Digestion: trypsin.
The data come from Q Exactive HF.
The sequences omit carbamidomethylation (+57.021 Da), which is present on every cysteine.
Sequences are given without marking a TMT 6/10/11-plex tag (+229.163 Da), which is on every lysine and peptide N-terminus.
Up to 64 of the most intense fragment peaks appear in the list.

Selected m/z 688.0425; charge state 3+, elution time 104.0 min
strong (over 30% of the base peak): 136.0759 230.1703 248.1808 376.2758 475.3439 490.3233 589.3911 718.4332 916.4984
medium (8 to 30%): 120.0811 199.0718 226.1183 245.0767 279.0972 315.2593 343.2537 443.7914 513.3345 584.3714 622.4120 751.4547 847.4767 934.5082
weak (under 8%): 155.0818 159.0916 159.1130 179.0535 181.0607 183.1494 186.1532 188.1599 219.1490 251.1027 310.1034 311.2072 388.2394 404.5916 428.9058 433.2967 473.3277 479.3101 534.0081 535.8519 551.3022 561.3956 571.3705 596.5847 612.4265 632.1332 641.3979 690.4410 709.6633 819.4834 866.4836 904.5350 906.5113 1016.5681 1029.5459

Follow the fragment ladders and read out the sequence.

Since the precursor at m/z 688.0425 has charge 3+, its neutral mass is 2061.106 Da.

y series | from C-terminus | start H2O + H+ (19.018):
y1 376.2758: +357.2580 = K(+229.16)
y2 475.3439: +99.0681 = V
y3 622.4120: +147.0681 = F
y4 751.4547: +129.0427 = E
y5 866.4836: +115.0289 = D
y6 1029.5459: +163.0623 = Y
MH+ - last y ion: 1032.57 = an unassigned stretch

b series from the N-terminal end, starting value H+ (1.007):
b1 343.2537: +342.2464 = L/I with the terminal +229.16
b2 490.3233: +147.0696 = F
b3 589.3911: +99.0678 = V
b4 718.4332: +129.0421 = E
b5 847.4767: +129.0435 = E
b6 934.5082: +87.0315 = S

Across the two ladders, b 934.5082 to the complement of y 1029.5459: 99.07 = V

The assignment is IFVEESVYDEFVK, and calculation gives its mass as 2061.108 Da. The ladders do not distinguish L from I.

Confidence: very high, 99%
Peak labels:
| m/z | ion |
|---|---|
| 376.28 | y1 |
| 475.34 | y2 |
| 622.41 | y3 |
| 751.45 | y4 |
| 866.48 | y5 |
| 1029.55 | y6 |
| 343.25 | b1 |
| 490.32 | b2 |
| 589.39 | b3 |
| 718.43 | b4 |
| 847.48 | b5 |
| 934.51 | b6 |
| 916.50 | b6-H2O |
| 315.26 | a1 |
| 561.40 | a3 |
| 690.44 | a4 |
| 819.48 | a5 |
| 906.51 | a6 |
| 245.08 | int(DE) |
| 251.10 | int(YD-CO) |
| 279.10 | int(YD) |
| 120.08 | Imm-F |
| 136.08 | Imm-Y |
| 230.17 | cleaved tag |